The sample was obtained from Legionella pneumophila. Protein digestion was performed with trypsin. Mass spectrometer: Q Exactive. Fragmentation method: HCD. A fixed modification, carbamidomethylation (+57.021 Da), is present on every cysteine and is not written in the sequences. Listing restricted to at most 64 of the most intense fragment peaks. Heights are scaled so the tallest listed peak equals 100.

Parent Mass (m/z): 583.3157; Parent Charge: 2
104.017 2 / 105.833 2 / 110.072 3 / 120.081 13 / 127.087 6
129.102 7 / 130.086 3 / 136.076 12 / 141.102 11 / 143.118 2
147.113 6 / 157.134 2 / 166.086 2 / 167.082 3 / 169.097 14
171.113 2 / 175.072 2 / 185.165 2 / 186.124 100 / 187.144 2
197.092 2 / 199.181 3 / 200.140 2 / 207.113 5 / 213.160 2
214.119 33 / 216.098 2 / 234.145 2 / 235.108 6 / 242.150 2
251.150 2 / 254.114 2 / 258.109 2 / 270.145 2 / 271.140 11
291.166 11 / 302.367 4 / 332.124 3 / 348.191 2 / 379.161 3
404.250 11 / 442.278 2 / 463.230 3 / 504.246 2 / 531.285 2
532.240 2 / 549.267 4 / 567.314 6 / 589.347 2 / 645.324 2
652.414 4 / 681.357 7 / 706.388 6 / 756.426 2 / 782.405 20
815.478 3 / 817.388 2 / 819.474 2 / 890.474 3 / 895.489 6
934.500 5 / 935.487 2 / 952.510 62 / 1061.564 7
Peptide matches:
1. NVGLTNYLGSK (99%)
Calculated mass: 1164.6139 Da | Precursor error: +2.5 ppm | Share of listed intensity explained: 68% | Cleavages seen: 9 of 10 | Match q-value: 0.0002 | Peptide ends: one end was not made by the enzyme | Residues the ladder does not order: N1-V2
Peak assignments:
104.017 2 "?" / 105.833 2 "?" / 110.072 3 "?" / 120.081 13 "?" / 127.087 6 "?"
129.102 7 "y1-H2O" / 130.086 3 "y1-NH3" / 136.076 12 "immonium Y" / 141.102 11 "?" / 143.118 2 "internal-GL-CO"
147.113 6 "y1" / 157.134 2 "?" / 166.086 2 "?" / 167.082 3 "?" / 169.097 14 "?"
171.113 2 "internal-GL" / 175.072 2 "?" / 185.165 2 "?" / 186.124 100 "a2" / 187.144 2 "?"
197.092 2 "b2-NH3" / 199.181 3 "?" / 200.140 2 "?" / 207.113 5 "?" / 213.160 2 "?"
214.119 33 "b2" / 216.098 2 "internal-TN" / 234.145 2 "y2" / 235.108 6 "?" / 242.150 2 "?"
251.150 2 "?" / 254.114 2 "b3-NH3" / 258.109 2 "?" / 270.145 2 "?" / 271.140 11 "b3"
291.166 11 "y3" / 302.367 4 "?" / 332.124 3 "?" / 348.191 2 "?" / 379.161 3 "internal-TNY"
404.250 11 "y4" / 442.278 2 "?" / 463.230 3 "?" / 504.246 2 "?" / 531.285 2 "?"
532.240 2 "?" / 549.267 4 "?" / 567.314 6 "y5" / 589.347 2 "?" / 645.324 2 "?"
652.414 4 "?" / 681.357 7 "y6" / 706.388 6 "?" / 756.426 2 "?" / 782.405 20 "y7"
815.478 3 "?" / 817.388 2 "?" / 819.474 2 "?" / 890.474 3 "?" / 895.489 6 "y8"
934.500 5 "y9-H2O" / 935.487 2 "y9-NH3" / 952.510 62 "y9" / 1061.564 7 "?"